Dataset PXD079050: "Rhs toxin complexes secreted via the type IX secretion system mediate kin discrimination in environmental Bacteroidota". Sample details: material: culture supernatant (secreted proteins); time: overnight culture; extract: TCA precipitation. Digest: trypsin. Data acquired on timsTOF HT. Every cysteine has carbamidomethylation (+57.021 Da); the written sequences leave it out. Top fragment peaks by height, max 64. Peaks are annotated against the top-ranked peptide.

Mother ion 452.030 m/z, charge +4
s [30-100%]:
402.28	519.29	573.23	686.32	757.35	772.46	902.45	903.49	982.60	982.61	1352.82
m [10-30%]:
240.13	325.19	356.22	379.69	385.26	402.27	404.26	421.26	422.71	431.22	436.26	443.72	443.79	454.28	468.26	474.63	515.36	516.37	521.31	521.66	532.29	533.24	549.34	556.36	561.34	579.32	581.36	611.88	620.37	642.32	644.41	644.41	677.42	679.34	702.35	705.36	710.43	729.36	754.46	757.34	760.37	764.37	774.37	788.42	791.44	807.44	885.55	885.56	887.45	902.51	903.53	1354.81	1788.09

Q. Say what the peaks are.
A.
y3 +VKR 402.28
y4 +I 515.36
y5 +E 644.41
y6 +Q 772.46
y7 +I 885.55
y8 +P 982.60
y10^2 +EK 620.37
y11 +I 1352.82
y13^3 +PI 521.66
y3-NH3 385.26
b8-NH3 903.53
int NPI 325.19
int PIIEK 581.36

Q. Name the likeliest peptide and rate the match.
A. KNPIIEKPIQEIVKR [very strong, 99%]

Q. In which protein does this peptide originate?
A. Insulinase family protein (D1631_14910, A0A3M7THY2), residues 292 to 306; it is shared, with other genes numbering 1.

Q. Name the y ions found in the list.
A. y3, y4, y5, y6, y7, y8, y10, y11 and y13.

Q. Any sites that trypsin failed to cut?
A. The peptide has 2, after K1 and K14.